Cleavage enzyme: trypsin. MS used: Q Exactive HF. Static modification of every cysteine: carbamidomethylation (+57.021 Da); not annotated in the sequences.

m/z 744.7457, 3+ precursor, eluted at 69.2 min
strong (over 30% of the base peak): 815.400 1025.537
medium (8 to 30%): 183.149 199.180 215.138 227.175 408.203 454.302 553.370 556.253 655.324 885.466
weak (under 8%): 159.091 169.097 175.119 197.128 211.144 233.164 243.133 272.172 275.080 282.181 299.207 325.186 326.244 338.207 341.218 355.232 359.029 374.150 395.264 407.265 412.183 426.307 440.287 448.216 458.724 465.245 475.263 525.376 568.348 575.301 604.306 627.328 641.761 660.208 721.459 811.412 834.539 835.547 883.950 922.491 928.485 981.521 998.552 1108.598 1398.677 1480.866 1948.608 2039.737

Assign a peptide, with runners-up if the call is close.
LLVAGVPALCNVPIPNEAAGTR
ID confidence: near certain

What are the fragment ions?
* 175.119 = y1
* 475.263 = y5
* 604.306 = y6
* 815.400 = y8
* 408.203 = y8^2
* 928.485 = y9
* 1025.537 = y10
* 1398.677 = y13
* 227.175 = b2
* 326.244 = b3
* 454.302 = b5
* 553.370 = b6
* 721.459 = b8
* 834.539 = b9
* 199.180 = a2
* 426.307 = a5
* 525.376 = a6
* 169.097 = internal-PA
* 183.149 = internal-PI-28
* 197.128 = internal-VP
* 211.144 = internal-PI
* 275.080 = internal-CN
* 282.181 = internal-PAL
* 325.186 = internal-IPN
* 341.218 = internal-LVAG
* 374.150 = internal-CNV
* 407.265 = internal-VPIP
* 412.183 = internal-PNEA
* 556.253 = internal-PALCN
* 655.324 = internal-PALCNV

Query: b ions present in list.
b2, b3, b5, b6, b8 and b9.

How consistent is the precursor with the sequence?
The m/z should be 744.7438 in theory, so the error is +2.5 ppm.

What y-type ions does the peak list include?
y1, y5, y6, y8, y9, y10 and y13.

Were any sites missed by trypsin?
None present.